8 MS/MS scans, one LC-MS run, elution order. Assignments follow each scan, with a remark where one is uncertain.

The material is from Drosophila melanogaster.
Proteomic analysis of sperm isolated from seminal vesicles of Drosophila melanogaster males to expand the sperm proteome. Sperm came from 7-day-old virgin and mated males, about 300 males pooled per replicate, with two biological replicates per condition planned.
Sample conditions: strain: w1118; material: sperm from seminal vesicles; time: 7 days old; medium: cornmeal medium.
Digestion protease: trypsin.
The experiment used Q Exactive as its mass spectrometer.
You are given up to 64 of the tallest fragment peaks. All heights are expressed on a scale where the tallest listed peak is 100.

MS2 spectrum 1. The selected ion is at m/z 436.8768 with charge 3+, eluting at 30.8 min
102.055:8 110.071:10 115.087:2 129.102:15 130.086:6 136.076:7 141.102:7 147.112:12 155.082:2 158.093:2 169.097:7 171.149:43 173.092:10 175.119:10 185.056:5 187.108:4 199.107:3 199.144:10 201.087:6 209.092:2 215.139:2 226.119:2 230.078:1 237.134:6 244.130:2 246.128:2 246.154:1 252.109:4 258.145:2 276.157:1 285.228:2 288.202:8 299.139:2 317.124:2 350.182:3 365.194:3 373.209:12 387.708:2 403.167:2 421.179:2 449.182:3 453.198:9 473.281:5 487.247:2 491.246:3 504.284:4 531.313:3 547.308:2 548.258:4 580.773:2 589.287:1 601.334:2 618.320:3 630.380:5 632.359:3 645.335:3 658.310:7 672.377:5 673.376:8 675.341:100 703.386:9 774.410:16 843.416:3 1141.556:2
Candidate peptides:
  DNVHINENPEK 0.90
Calculated monoisotopic mass: 1307.6106 Da
Peak identities:
147.112	y1 +K
276.157	y2 +E
373.209	y3 +P
187.108	y3++
487.247	y4 +N
244.130	y4++
843.416	y7 +INE
230.078	b2 +DN
129.102	y1-H2O
130.086	y1-NH3
258.145	y2-H2O
449.182	b4-NH3
102.055	imm. E
110.071	imm. H

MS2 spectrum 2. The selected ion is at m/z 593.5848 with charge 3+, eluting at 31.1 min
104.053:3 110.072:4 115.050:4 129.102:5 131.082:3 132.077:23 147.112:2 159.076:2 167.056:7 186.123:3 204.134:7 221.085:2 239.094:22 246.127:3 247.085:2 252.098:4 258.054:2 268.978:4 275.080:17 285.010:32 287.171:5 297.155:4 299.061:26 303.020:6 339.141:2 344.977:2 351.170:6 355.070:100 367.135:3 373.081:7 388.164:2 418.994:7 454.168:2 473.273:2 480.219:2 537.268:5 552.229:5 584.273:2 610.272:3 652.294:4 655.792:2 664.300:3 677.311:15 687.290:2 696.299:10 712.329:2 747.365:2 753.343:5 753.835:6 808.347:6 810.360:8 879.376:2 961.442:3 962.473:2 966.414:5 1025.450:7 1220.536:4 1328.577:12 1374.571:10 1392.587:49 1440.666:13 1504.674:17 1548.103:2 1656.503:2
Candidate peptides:
  NC[Carbamidomethyl]IGDGHSQSADSVM[Oxidation]GK 0.99
Calculated monoisotopic mass: 1777.7359 Da
Peak identities:
147.112	y1 +K
204.134	y2 +G
351.170	y3 +M[Oxidation]
537.268	y5 +SV
652.294	y6 +D
810.360	y8 +SA
1025.450	y10 +SQ
610.272	y12++ +GH
696.299	y14++ +GD
1504.674	y15 +I
275.080	b2 +NC[Carbamidomethyl]
388.164	b3 +I
129.102	y1-H2O
186.123	y2-H2O
287.171	y3-CH4SO
473.273	y5-CH4SO
1374.571	y14-NH3
664.300	y14-CH4SO++
687.290	y14-H2O++
1440.666	y15-CH4SO
258.054	b2-NH3
247.085	a2
367.135	int(GDGH)
104.053	imm. M
110.072	imm. H

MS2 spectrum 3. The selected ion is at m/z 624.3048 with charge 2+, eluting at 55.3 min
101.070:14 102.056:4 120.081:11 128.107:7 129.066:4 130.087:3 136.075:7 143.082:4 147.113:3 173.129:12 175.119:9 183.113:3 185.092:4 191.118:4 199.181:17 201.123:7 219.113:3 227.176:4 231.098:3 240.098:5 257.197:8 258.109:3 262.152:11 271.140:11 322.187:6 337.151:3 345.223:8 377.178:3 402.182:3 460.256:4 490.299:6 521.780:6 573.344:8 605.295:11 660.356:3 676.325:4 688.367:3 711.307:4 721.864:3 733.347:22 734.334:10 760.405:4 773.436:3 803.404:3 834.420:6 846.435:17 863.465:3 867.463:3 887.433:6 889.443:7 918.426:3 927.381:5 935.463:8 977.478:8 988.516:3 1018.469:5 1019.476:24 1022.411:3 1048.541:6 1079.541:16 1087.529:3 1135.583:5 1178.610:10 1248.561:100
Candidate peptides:
  AAQMLGALDDSR 0.99
Calculated monoisotopic mass: 1246.5976 Da
Peak identities:
175.119	y1 +R
262.152	y2 +S
377.178	y3 +D
605.295	y5 +LD
676.325	y6 +A
733.347	y7 +G
846.435	y8 +L
977.478	y9 +M
143.082	b2 +AA
271.140	b3 +Q
402.182	b4 +M
1087.529	y10-H2O
101.070	imm. Q

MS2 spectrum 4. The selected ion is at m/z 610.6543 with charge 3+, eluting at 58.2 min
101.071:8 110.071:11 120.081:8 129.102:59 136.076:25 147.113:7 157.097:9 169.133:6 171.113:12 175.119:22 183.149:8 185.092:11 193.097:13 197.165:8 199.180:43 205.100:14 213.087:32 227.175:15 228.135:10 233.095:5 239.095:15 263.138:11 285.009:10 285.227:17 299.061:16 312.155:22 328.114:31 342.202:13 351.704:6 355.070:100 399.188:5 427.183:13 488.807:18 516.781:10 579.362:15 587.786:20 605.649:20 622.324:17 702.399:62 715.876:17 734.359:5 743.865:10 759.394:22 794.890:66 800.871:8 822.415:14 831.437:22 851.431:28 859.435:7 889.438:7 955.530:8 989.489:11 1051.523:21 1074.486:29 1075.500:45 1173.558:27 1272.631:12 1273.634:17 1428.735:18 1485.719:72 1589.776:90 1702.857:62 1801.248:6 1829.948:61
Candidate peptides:
  KIC[Carbamidomethyl]C[Carbamidomethyl]YEAGIRPPIPR 0.90
Calculated monoisotopic mass: 1828.9440 Da
Peak identities:
175.119	y1 +R
579.362	y5
488.807	y9++
1428.735	y12 +C[Carbamidomethyl]YE
794.890	y13++ +C[Carbamidomethyl]
851.431	y14++ +I
193.097	b3-NH3++
1829.948	p
136.076	imm. Y

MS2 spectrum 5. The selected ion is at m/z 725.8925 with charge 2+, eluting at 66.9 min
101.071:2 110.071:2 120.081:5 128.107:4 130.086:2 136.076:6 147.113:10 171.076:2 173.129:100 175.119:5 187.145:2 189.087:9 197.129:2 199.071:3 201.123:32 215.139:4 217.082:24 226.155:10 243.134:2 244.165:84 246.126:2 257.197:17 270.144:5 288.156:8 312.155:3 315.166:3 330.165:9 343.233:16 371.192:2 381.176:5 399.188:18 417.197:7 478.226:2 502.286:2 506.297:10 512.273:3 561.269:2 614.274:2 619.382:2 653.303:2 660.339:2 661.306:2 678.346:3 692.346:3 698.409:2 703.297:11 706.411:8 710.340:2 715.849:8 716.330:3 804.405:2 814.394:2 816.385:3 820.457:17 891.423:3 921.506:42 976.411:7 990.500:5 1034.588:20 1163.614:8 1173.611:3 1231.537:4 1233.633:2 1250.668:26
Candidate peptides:
  SISELTNSIYVPK 0.99
Calculated monoisotopic mass: 1449.7715 Da
Peak identities:
147.113	y1 +K
244.165	y2 +P
343.233	y3 +V
506.297	y4 +Y
619.382	y5 +I
706.411	y6 +S
820.457	y7 +N
921.506	y8 +T
1034.588	y9 +L
1250.668	y11 +SE
201.123	b2 +SI
288.156	b3 +S
417.197	b4 +E
130.086	y1-NH3
226.155	y2-H2O
1233.633	y11-NH3
270.144	b3-H2O
399.188	b4-H2O
512.273	b5-H2O
814.394	b8-H2O
173.129	a2
187.145	int(LT-CO)
189.087	int(SE-CO)
197.129	int(VP)
199.071	int(SE-H2O)
215.139	int(LT)
217.082	int(SE)
243.134	int(EL)
312.155	int(ISE-H2O)
315.166	int(NSI)
330.165	int(ISE)
478.226	int(NSIY)
136.076	imm. Y

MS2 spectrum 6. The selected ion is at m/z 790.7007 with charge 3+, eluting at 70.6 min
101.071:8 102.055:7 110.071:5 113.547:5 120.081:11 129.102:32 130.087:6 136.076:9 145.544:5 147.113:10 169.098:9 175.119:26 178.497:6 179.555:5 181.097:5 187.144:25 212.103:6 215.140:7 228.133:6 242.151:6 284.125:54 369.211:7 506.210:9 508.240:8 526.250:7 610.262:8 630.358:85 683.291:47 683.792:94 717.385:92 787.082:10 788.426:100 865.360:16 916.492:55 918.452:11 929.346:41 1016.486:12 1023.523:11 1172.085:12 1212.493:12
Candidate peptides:
  LMNM[Oxidation]M[Oxidation]FEPADLEQASPATVSR 0.50
  LM[Oxidation]NMM[Oxidation]FEPADLEQASPATVSR 0.35
  LM[Oxidation]NM[Oxidation]MFEPADLEQASPATVSR 0.05
Peak identities for the first candidate:
175.119	y1 +R
630.358	y6
717.385	y7 +S
788.426	y8 +A
916.492	y9 +Q
506.210	b4
929.346	b7 +M[Oxidation]FE
1212.493	b10 +PAD
865.360	b7-CH4SO
169.098	int(PA)
284.125	int(PAD)
369.211	int(PATV)
526.250	int(PADLE)
101.071	imm. Q
102.055	imm. E
120.081	imm. F

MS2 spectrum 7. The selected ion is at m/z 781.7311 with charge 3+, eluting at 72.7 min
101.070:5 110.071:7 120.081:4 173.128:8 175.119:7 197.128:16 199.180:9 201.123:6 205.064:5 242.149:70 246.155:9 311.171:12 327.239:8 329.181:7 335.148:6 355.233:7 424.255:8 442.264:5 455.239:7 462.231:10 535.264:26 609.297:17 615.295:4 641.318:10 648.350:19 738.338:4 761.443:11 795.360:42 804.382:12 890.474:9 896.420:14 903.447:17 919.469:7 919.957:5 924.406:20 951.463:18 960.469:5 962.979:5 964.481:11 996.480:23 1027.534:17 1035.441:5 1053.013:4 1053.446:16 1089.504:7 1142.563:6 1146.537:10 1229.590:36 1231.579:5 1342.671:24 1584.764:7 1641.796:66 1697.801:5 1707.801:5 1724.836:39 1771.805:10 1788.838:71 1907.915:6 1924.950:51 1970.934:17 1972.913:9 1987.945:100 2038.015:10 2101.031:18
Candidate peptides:
  GALISIM[Oxidation]GNQISDHEIISLC[Carbamidomethyl]R 0.99
Calculated monoisotopic mass: 2342.1723 Da
Peak identities:
175.119	y1 +R
335.148	y2 +C[Carbamidomethyl]
535.264	y4 +SL
648.350	y5 +I
890.474	y7 +EI
1027.534	y8 +H
1142.563	y9 +D
1229.590	y10 +S
615.295	y10++
1342.671	y11 +I
1584.764	y13 +NQ
1641.796	y14 +G
1788.838	y15 +M[Oxidation]
951.463	y16++ +I
242.149	b3 +GAL
355.233	b4 +I
442.264	b5 +S
1724.836	y15-CH4SO
1771.805	y15-NH3
1924.950	y17-CH4SO
1970.934	y17-H2O
424.255	b5-H2O
101.070	a2
327.239	a4
173.128	int(IS-CO)
201.123	int(IS)
205.064	int(M[Oxidation]G)
311.171	int(QIS-H2O)
329.181	int(QIS)
110.071	imm. H
Looks chimeric with: AFVHWYVGEGM[Oxidation]EEGEFSEAR (3+, m/z 782.67): y2 246.155, b4 455.239, y4 462.231, y5 609.297, b5 641.318, y6 738.338, y7 795.360, b6 804.382, b7 903.447, y8 924.406, b8 960.469, y9 1053.446, b10 1146.537

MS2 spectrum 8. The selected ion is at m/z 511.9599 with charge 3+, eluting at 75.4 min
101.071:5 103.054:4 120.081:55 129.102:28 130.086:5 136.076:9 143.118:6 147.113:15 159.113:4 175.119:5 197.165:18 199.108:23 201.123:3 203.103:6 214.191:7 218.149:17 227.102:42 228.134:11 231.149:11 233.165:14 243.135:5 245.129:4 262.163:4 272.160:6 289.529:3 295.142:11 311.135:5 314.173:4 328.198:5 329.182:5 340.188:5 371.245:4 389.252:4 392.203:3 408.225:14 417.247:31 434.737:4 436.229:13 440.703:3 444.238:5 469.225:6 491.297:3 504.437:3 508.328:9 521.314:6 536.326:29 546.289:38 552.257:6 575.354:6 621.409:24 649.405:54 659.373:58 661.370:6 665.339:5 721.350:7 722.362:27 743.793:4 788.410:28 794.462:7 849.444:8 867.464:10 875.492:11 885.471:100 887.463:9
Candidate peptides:
  KIFFIPELEAQAK 0.99
Calculated monoisotopic mass: 1532.8603 Da
Peak identities:
147.113	y1 +K
218.149	y2 +A
417.247	y4 +AQ
546.289	y5 +E
659.373	y6 +L
788.410	y7 +E
885.471	y8 +P
389.252	b3 +KIF
536.326	b4 +F
649.405	b5 +I
875.492	b7 +PE
129.102	y1-H2O
130.086	y1-NH3
201.123	y2-NH3
328.198	y3-H2O
329.182	y3-NH3
867.464	y8-H2O
371.245	b3-H2O
214.191	a2
508.328	a4
621.409	a5
199.108	int(PE-CO)
227.102	int(PE)
243.135	int(EL)
295.142	int(FF)
314.173	int(LEA)
340.188	int(IPE)
408.225	int(IFF)
469.225	int(PELE)
521.314	int(IFFI)
101.071	imm. Q
120.081	imm. F